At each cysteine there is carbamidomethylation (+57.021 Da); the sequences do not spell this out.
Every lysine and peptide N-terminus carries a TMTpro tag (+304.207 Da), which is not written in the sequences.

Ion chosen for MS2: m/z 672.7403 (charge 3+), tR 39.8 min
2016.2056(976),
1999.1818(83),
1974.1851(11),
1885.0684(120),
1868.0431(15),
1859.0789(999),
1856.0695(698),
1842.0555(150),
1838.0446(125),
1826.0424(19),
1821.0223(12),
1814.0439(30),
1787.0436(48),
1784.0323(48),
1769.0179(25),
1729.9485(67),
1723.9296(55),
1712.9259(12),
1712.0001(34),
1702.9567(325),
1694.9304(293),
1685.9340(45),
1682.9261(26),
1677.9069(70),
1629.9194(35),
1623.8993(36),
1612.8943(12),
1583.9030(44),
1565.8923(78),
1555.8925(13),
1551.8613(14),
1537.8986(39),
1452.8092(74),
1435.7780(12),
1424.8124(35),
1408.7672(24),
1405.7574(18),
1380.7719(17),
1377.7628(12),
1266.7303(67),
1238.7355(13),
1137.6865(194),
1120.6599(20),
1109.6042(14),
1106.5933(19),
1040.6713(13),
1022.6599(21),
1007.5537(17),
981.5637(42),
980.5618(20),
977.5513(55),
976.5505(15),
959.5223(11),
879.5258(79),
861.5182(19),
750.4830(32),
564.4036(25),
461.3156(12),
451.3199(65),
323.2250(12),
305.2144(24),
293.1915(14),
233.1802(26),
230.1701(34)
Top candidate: RKEDEWIK
Conf.: fairly high
Modifications: only the fixed ones
Precursor mass error: +0.3 ppm
Source protein: Ubiquitin carboxyl-terminal hydrolase (Usp14, Q5U2N2)
Taxon: Rattus norvegicus
Precursor neutral mass: 2015.199 Da
Ion assignments:
2016.2056,p+
1137.6865,b4+
879.5258,y4+
1565.8923,b7+
1452.8092,b6+
1266.7303,b5+
451.3199,y1+
1537.8986,y7-H2O+
1424.8124,a6+
750.4830,y3+
564.4036,y2+
305.2144,intact tag
1022.6599,b3+
1120.6599,b4-NH3+
861.5182,y4-H2O+
976.5505,y5-H2O+
1555.8925,y7+
1238.7355,a5+
1435.7780,b6-NH3+
461.3156,b1+

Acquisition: Sample source (organism): Rattus norvegicus. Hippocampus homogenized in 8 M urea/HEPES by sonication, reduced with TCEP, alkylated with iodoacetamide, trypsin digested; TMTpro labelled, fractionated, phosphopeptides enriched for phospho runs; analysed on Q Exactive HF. Conditions of this sample: material: hippocampus; time: aged (70 weeks old at start); tmt mix: ethanol gavage and water gavage rats; fraction: 6. The proteins had been digested by trypsin. Spectrometer: Q Exactive HF.